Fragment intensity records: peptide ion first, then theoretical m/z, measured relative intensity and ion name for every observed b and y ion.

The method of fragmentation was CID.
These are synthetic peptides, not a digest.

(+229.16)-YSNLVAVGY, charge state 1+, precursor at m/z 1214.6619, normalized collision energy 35
393.234 20 b1+
480.266 30 b2+
594.308 100 b3+
707.393 250 b4+
806.461 500 b5+
877.498 689 b6+
976.567 999 b7+
1033.588 320 b8+

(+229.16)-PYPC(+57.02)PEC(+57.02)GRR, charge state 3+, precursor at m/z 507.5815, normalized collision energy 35
175.119 140 y1+
274.640 420 y4++
387.687 180 y6++
388.242 190 y3+
467.703 50 y7++
490.286 999 b2+
516.229 120 y8++
548.272 90 y4+
587.339 30 b3+
597.761 60 y9++
673.813 529 b9++
677.315 30 y5+
747.370 280 b4+
774.368 80 y6+
973.465 120 b6+
1190.517 20 b8+

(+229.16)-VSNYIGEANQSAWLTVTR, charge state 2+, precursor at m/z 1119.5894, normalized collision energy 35
329.239 100 b1+
375.235 30 y3+
416.271 100 b2+
476.283 120 y4+
530.314 370 b3+
531.291 150 y9++
589.367 140 y5+
623.831 10 y11++
688.352 40 y12++
693.377 779 b4+
773.405 20 y14++
775.446 220 y6+
806.461 649 b5+
846.483 150 y7+
863.482 170 b6+
933.515 260 y8+
955.474 10 y17++
992.525 609 b7+
1061.574 170 y9+
1063.562 280 b8+
1175.617 250 y10+
1177.605 170 b9+
1246.654 629 y11+
1305.664 190 b10+
1375.696 170 y12+
1392.696 100 b11+
1432.718 999 y13+
1463.733 220 b12+
1545.802 350 y14+
1649.812 110 b13+
1708.865 120 y15+
1762.896 90 b14+
1822.908 90 y16+
1863.944 40 b15+
1909.940 270 y17+
1963.012 10 b16+

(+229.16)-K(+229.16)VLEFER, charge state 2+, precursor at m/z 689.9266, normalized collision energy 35
304.162 40 y2+
451.230 739 y3+
464.815 360 b4++
538.349 210 b5++
580.273 110 y4+
587.428 470 b1+
602.871 999 b6++
792.425 240 y6+
799.581 190 b3+
928.623 999 b4+
1075.692 130 b5+
1204.734 759 b6+

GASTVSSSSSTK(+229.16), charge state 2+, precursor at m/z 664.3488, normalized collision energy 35
376.276 320 y1+
416.214 230 b5+
477.323 400 y2+
503.246 100 b6+
506.280 60 y8++
556.803 170 y9++
564.355 380 y3+
590.278 120 b7+
600.319 200 y10++
635.838 70 y11++
651.387 400 y4+
677.310 60 b8+
738.419 410 y5+
764.342 110 b9+
825.452 270 y6+
851.374 110 b10+
912.484 999 y7+
952.422 180 b11+
1011.552 120 y8+
1112.600 10 y9+

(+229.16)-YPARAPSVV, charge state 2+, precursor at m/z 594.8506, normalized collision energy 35
217.155 10 y2+
359.216 210 b4++
393.234 450 b1+
394.734 160 b5++
401.239 50 y4+
472.277 40 y5+
486.777 190 b7++
536.311 300 b8++
561.323 60 b3+
628.378 10 y6+
699.415 20 y7+
717.424 40 b4+
788.462 20 b5+
796.468 999 y8+
972.546 20 b7+
1071.615 10 b8+

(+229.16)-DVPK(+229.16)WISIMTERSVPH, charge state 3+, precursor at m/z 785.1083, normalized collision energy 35
253.130 171 y2+
345.197 171 b1+
444.266 97 b2+
449.792 97 b4++
541.318 24 b3+
542.831 171 b5++
595.331 73 y5+
599.373 341 b6++
635.335 49 y11++
642.889 195 b7++
699.431 146 b8++
724.374 97 y6+
728.374 73 y12++
764.952 317 b9++
815.476 97 b10++
825.421 97 y7+
879.997 171 b11++
898.576 24 b4+
907.003 24 y13++
955.530 341 y14++
956.462 195 y8+
958.047 146 b12++
1001.563 195 b13++
1005.064 292 y15++
1051.098 999 b14++
1069.546 73 y9+
1084.656 24 b5+
1099.624 585 b15++
1156.578 219 y10+
1269.662 49 y11+

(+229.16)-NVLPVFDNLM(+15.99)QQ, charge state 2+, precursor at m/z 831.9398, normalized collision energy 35
275.135 30 y2+
344.213 80 b1+
422.170 70 y3+
443.282 220 b2+
535.254 20 y4+
556.366 999 b3+
649.297 50 y5+
752.487 290 b5+
764.324 100 y6+
899.555 210 b6+
911.393 180 y7+
1014.582 70 b7+
1107.514 639 y9+
1128.625 50 b8+
1220.598 70 y10+
1241.709 150 b9+
1388.745 120 b10+
1516.803 20 b11+

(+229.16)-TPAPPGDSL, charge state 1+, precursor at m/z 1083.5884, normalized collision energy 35
331.218 40 b1+
488.235 70 y5+
499.308 240 b3+
585.288 979 y6+
596.361 20 b4+
656.325 10 y7+
750.435 30 b6+
753.378 280 y8+
865.462 999 b7+
952.494 70 b8+